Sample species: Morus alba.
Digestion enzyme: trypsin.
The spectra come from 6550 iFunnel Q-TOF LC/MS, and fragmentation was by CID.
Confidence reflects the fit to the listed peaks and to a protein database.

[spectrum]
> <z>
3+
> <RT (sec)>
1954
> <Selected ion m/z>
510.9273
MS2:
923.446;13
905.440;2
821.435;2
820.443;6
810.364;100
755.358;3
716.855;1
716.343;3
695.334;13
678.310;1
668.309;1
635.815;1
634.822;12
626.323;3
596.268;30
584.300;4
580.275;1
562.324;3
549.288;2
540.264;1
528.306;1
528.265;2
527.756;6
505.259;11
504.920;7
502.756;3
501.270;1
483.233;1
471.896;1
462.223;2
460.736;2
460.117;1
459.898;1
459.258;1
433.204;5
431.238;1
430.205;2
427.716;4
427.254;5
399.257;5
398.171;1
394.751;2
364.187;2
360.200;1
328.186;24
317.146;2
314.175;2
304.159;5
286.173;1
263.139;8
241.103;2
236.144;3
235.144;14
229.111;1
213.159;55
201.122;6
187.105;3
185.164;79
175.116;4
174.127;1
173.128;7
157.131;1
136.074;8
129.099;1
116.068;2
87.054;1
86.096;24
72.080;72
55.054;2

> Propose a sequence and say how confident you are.
* VYTLAEVSQHNNR: 0.99

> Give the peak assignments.
72.08 imm V | 86.10 imm L/I | 136.07 imm Y | 175.12 y1 | 235.14 a2 | 263.14 b2 | 364.19 b3 | 427.72 y7++ | 459.26 b4-H2O | 483.23 y8-H2O++ | 504.92 p-H2O+++ | 505.26 p-NH3+++ | 527.76 y9++ | 540.26 y4 | 584.30 y10++ | 634.82 y11++ | 755.36 y6
Probable co-eluting peptide: VLDVYEER [z=2] - 213.16 b2 | 304.16 y2 | 328.19 b3 | 427.25 b4 | 433.20 y3 | 596.27 y4 | 695.33 y5 | 810.36 y6 | 923.45 y7